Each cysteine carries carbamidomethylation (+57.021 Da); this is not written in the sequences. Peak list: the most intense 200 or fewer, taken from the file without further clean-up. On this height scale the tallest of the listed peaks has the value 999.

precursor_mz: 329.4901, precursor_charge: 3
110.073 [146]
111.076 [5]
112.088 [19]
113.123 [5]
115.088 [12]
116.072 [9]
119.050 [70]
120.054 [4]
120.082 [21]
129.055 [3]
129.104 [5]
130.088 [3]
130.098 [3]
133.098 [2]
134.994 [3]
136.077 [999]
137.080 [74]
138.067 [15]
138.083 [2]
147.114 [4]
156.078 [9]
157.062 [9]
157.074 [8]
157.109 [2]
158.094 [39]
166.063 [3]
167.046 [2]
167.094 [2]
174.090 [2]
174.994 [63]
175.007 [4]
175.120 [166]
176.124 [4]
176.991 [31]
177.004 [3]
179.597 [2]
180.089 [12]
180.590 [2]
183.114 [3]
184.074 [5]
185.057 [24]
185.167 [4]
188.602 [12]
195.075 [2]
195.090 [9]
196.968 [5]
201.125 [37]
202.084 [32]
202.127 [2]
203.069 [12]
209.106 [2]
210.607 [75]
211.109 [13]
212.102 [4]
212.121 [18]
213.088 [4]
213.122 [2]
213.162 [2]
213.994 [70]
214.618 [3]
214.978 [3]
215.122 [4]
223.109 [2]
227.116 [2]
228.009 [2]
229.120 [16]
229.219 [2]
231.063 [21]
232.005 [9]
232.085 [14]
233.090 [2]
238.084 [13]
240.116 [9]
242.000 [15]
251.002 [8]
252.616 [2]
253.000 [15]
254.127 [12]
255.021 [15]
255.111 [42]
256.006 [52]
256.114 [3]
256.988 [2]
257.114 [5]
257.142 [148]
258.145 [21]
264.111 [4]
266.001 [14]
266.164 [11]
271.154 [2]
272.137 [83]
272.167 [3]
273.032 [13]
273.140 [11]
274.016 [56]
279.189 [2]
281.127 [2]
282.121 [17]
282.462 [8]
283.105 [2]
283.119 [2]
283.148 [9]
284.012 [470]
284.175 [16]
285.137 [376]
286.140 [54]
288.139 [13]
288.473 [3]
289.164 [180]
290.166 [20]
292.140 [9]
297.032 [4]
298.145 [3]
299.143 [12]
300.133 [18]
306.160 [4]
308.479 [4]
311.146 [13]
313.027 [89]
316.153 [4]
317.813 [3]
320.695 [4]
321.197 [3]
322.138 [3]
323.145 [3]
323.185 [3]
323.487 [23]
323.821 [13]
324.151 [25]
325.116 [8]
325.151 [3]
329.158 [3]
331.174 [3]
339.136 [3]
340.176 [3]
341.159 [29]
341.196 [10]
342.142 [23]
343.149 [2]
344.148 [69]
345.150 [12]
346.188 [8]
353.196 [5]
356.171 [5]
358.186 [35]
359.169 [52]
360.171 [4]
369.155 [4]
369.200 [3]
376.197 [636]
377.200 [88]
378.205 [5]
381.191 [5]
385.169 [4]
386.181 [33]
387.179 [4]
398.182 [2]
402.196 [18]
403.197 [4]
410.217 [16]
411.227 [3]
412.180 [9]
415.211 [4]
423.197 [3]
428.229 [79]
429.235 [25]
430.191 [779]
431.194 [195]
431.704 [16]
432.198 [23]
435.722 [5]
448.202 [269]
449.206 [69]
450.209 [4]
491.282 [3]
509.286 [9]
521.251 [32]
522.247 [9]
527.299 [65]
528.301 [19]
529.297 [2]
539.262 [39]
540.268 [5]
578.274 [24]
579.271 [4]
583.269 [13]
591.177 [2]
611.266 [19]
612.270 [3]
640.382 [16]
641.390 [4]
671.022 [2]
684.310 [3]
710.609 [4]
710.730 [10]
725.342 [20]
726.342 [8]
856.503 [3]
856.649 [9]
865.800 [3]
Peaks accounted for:
ion	m/z
y1 +R	175.120
y2 +N	289.164
y3 +S	376.197
y3++	188.602
y4 +Y	539.262
b2 +HF	285.137
b3 +Y	448.202
b4 +Y	611.266
y1-H2O	157.109
y1-NH3	158.094
y2-H2O	271.154
y2-NH3	272.137
y3-H2O	358.186
y3-NH3	359.169
y3-H2O++	179.597
y3-NH3++	180.089
y4-H2O	521.251
y5-H2O	684.310
b3-H2O	430.191
a2	257.142
a4	583.269
p-H2O+++	323.487
int(SN-CO)	174.090
int(SN-H2O)	184.074
int(SN)	202.084
Imm-H	110.073
Imm-R-NH3	112.088
Imm-F	120.082
Imm-Y	136.077
Imm-H iso1	111.076
Imm-Y iso1	137.080
Imm-Y iso2	138.083
y1 iso1	176.124
y3-NH3++ iso1	180.590
a2 iso1	258.145
y2-NH3 iso1	273.140
b2 iso1	286.140
y2 iso1	290.166
p-H2O+++ iso1	323.821
y3-NH3 iso1	360.171
y3 iso1	377.200
y3 iso2	378.205
b3-H2O iso1	431.194
b3-H2O iso2	432.198
b3 iso1	449.206
b3 iso2	450.209
y4 iso1	540.268
b4 iso1	612.270
Hits:
1. HFYYSNR | 98%
Elemental formula: C46H59N13O12 | Calculated mass: 985.4406 Da | Intensity explained: 67% | Cleavages seen: 5 of 6 | Source protein: Polycomb group RING finger protein 6 (PCGF6, Q9BYE7) | Location: 162-168 | Species: Homo sapiens | Observed mass: 985.448 Da | Residues whose order the peaks leave open: H1-F2

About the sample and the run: The sample was taken from Homo sapiens. Protease for the digest: trypsin. Ion dissociation was performed by HCD.